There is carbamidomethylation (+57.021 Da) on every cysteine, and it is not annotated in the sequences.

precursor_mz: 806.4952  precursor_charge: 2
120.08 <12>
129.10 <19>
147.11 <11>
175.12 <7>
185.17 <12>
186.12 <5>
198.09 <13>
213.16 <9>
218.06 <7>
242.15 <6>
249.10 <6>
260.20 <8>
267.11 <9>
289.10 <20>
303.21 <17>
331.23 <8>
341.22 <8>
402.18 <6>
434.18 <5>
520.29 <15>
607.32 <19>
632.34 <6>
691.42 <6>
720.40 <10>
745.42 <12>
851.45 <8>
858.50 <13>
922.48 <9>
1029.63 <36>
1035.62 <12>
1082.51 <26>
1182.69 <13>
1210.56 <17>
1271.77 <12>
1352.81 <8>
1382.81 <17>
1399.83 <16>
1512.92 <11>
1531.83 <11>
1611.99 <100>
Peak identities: 147.11 y1 +K, 260.20 y2 +I, 331.23 y3 +A, 1029.63 y9, 1271.77 y12 +GGK, 1399.83 y13 +Q, 1512.92 y14 +L, 213.16 b2 +VL, 341.22 b3 +Q, 1035.62 b10, 1182.69 b11 +F, 129.10 y1-H2O, 1382.81 y13-NH3, 691.42 y13-H2O²⁺, 185.17 a2, 1611.99 parent, 120.08 imm(F)
Ranked matches:
1) VLQGGKPILEFVAIK (99%)
Mods: none; Molecular formula: C77H130N18O19; Monoisotopic mass: 1610.9760 Da; Bond coverage: 9 of 14; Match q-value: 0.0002; Source protein: Nudix hydrolase domain-containing protein (NEMVEDRAFT_v1g136849, A7SXK7); Protein positions: 132-146; Organism: Nematostella vectensis; Precursor neutral mass: 1610.976 Da

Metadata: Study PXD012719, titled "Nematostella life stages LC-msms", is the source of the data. In terms of species, the sample is from Nematostella vectensis. Peptides were generated by digestion with trypsin. Data were collected on Q Exactive. The software merged each recognised isotope cluster into one peak at charge 1.